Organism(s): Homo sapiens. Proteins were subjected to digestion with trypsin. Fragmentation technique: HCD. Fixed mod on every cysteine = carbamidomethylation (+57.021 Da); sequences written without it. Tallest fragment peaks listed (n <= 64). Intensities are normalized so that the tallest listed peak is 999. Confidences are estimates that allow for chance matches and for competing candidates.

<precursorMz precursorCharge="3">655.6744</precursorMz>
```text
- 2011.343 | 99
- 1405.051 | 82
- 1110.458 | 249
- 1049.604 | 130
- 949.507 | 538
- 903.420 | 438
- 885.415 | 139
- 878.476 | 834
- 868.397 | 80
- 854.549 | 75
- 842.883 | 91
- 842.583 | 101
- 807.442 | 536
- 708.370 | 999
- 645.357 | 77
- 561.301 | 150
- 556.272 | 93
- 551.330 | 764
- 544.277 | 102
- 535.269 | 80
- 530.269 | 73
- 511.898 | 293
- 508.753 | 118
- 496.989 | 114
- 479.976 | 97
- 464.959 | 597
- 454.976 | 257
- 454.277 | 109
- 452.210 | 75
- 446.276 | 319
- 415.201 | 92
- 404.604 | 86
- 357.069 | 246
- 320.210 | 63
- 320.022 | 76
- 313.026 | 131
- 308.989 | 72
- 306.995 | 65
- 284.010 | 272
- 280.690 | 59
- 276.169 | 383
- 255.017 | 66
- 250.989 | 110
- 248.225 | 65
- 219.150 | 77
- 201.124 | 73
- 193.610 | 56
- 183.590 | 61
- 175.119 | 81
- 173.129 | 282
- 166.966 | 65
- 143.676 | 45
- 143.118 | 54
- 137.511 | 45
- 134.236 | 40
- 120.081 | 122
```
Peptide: QAGATTASTGGLAAVFDTVAR
P(correct): 0.90
Runners-up: none
PTMs: none
Precursor error: +2.6 ppm
Intensity explained: 44%
Backbone bonds with an ion: 8 of 20
From protein: Phosphatidylinositol N-acetylglucosaminyltransferase subunit Q (PIGQ, Q9BRB3)
Location: 151-171
Organism: Homo sapiens
Measured neutral mass: 1964.001 Da
Order taken from the database: Q1-G11, T18-A20
Annotated peaks:
- 120.081: F immonium
- 173.129: int. TV-CO
- 175.119: y1
- 201.124: int. TV
- 446.276: y4
- 544.277: y5-NH3
- 561.301: y5
- 708.370: y6
- 807.442: y7
- 878.476: y8
- 885.415: b11-H2O
- 903.420: b11
- 949.507: y9